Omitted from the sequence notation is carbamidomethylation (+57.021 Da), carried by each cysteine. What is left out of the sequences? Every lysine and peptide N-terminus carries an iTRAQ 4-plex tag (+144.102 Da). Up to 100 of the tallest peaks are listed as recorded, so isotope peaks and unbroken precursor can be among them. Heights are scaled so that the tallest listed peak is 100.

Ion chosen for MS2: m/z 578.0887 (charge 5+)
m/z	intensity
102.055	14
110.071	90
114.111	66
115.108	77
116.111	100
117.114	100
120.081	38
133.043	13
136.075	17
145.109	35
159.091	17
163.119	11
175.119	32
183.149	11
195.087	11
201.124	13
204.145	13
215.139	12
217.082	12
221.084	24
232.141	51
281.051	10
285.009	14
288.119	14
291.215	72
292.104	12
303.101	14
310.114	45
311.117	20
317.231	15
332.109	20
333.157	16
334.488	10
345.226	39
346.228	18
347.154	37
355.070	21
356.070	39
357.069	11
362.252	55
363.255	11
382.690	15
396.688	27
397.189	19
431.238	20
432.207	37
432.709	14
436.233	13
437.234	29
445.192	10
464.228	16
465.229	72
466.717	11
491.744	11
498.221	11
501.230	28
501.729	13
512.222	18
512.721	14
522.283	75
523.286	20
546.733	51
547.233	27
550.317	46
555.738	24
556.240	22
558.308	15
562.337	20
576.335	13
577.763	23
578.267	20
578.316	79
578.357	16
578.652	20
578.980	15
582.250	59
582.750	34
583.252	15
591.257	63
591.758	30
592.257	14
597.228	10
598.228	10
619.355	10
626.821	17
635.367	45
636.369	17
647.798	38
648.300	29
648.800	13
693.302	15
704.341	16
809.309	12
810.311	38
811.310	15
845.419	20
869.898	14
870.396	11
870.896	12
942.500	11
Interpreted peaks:
m/z 291.215: y1+
m/z 362.252: y2+
m/z 522.283: y3+
m/z 635.367: y4+
m/z 693.302: b4+
m/z 347.154: b4++
m/z 396.688: b5++
m/z 432.207: b6++
m/z 512.222: b7++
m/z 555.738: b8++
m/z 591.257: b9++
m/z 647.798: b10++
m/z 704.341: b11++
m/z 869.898: b14++
m/z 345.226: y2-NH3+
m/z 546.733: b8-H2O++
m/z 582.250: b9-H2O++
m/z 215.139: internal IT
m/z 217.082: internal TD
m/z 288.119: internal TDA
m/z 332.109: internal TDD
m/z 445.192: internal ITDD
m/z 110.071: imm(H)
m/z 133.043: imm(C(cam))
m/z 145.109: cleaved tag
m/z 114.111: tag reporter
m/z 115.108: tag reporter
m/z 116.111: tag reporter
m/z 117.114: tag reporter
m/z 346.228: y2-NH3+ iso1
m/z 363.255: y2+ iso1
m/z 397.189: b5++ iso1
m/z 432.709: b6++ iso1
m/z 512.721: b7++ iso1
m/z 523.286: y3+ iso1
m/z 547.233: b8-H2O++ iso1
m/z 556.240: b8++ iso1
m/z 582.750: b9-H2O++ iso1
m/z 583.252: b9-H2O++ iso2
m/z 591.758: b9++ iso1
m/z 592.257: b9++ iso2
m/z 636.369: y4+ iso1
m/z 648.300: b10++ iso1
m/z 648.800: b10++ iso2
m/z 870.396: b14++ iso1
m/z 870.896: b14++ iso2
Peptide matches:
- NHCHVACSALITDDLTDAILCAK - very high, 99%
Modifications: only the fixed ones; Monoisotopic mass: 2885.4078 Da; Precursor error: -0.2 ppm; Cleavages seen: 13 of 22; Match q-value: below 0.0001; Protein: Lysozyme-like protein 1 (Lyzl1, Q9CPX3)

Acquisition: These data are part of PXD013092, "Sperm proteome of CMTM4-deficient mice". Sample origin: Mus musculus. Protein digestion was performed with trypsin. The spectra were recorded on Q Exactive.